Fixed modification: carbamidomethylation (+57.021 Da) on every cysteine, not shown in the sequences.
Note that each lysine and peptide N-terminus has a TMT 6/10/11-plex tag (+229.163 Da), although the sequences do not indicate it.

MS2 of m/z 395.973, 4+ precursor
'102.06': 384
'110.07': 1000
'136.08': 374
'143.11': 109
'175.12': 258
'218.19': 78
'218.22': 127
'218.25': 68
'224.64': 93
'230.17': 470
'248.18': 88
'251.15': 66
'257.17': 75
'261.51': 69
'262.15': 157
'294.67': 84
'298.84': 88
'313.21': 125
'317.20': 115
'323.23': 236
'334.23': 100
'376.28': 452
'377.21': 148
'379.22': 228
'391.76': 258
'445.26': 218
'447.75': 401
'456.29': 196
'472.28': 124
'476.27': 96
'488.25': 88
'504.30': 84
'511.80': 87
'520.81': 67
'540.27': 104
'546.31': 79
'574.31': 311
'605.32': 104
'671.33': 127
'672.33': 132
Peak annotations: y1+ at 175.12; y2+ at 262.15; y4+ at 488.25; y6++ at 379.22; y7++ at 447.75; y7+++ at 298.84; y8++ at 504.30; b1+ at 317.20; b2+ at 445.26; b3+ at 574.31; a3+ at 546.31; LH internal at 251.15; imm E at 102.06; imm H at 110.07; intact tag at 230.17
Top hit: SQELHLRPESR
Conf.: 99%
Mods: only the fixed ones
Calculated mass: 1579.8633 Da
Share of listed intensity explained: 53%
Bond coverage: 8 of 10
Organism: Rattus norvegicus

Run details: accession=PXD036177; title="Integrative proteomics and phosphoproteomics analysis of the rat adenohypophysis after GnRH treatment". Sample from Rattus norvegicus. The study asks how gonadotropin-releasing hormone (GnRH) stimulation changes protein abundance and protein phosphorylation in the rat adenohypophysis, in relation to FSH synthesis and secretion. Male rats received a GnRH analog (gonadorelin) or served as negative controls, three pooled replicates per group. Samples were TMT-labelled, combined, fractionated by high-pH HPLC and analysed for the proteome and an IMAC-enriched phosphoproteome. The sample: material: adenohypophysis; multiplexed conditions: negative control and GnRH (gonadorelin) treated. Proteins were subjected to digestion with trypsin. For these measurements the instrument was Q Exactive HF and fragmentation was done by HCD.